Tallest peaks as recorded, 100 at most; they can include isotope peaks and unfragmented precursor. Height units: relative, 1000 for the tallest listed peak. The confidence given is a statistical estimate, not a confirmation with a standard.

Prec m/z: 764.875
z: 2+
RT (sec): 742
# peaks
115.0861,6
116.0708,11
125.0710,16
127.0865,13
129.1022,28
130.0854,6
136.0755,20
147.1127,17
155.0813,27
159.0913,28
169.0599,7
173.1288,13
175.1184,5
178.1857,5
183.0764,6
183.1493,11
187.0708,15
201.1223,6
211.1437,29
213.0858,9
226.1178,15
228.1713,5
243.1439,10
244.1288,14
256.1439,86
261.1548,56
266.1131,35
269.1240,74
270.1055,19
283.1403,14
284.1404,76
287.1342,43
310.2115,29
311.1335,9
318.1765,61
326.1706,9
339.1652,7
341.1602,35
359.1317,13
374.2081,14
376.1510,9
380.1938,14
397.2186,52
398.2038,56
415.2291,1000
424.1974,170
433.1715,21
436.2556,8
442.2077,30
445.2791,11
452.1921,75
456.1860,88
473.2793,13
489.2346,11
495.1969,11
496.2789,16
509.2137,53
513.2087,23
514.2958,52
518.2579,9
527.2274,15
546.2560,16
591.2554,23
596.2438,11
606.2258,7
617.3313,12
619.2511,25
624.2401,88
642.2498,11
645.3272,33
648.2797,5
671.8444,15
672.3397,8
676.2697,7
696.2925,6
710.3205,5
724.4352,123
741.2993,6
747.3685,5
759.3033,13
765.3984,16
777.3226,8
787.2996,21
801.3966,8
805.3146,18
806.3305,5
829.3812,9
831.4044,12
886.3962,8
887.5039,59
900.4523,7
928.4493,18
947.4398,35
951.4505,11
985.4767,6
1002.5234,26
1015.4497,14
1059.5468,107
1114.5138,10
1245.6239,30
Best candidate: EGPWGDYPLVPGNK
Confidence: 0.99
Modified residues: none
Share of listed intensity explained: 77%
Measured neutral mass: 1527.735 Da
Residues the ladder does not order: E1-G2, P8-L9
Assignments:
internal GP-CO	127.0865
y1-H2O	129.1022
y1-NH3	130.0854
Y immonium	136.0755
y1	147.1127
internal GP	155.0813
W immonium	159.0913
b2-H2O	169.0599
internal PL-CO	183.1493
b2	187.0708
internal PL	211.1437
y2-H2O	243.1439
y2-NH3	244.1288
internal PW-CO	256.1439
y2	261.1548
b3-H2O	266.1131
internal PGN	269.1240
internal PW	284.1404
internal PLV	310.2115
y3	318.1765
internal GPW	341.1602
internal WGD	359.1317
internal YPL	374.2081
internal DYP	376.1510
y4-H2O	397.2186
y4-NH3	398.2038
y4	415.2291
internal GDYP	433.1715
b4-H2O	452.1921
internal PWGD	456.1860
internal DYPL	489.2346
b5-H2O	509.2137
y5	514.2958
b5	527.2274
internal PWGDY	619.2511
b6-H2O	624.2401
b6	642.2498
y12++	671.8444
y12++ iso1	672.3397
y7	724.4352
a7	777.3226
b7-H2O	787.2996
b7	805.3146
y8	887.5039
y9	1002.5234
b9	1015.4497
y10	1059.5468
b10	1114.5138
y11	1245.6239

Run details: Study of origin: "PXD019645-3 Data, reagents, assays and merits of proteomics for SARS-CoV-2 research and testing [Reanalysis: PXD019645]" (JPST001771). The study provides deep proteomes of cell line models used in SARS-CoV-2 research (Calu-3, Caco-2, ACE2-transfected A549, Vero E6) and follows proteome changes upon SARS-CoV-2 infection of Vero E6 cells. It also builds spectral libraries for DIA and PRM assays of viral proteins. Recorded for this sample: material: cells. The sample was digested using trypsin. Which instrument? Orbitrap Fusion Lumos.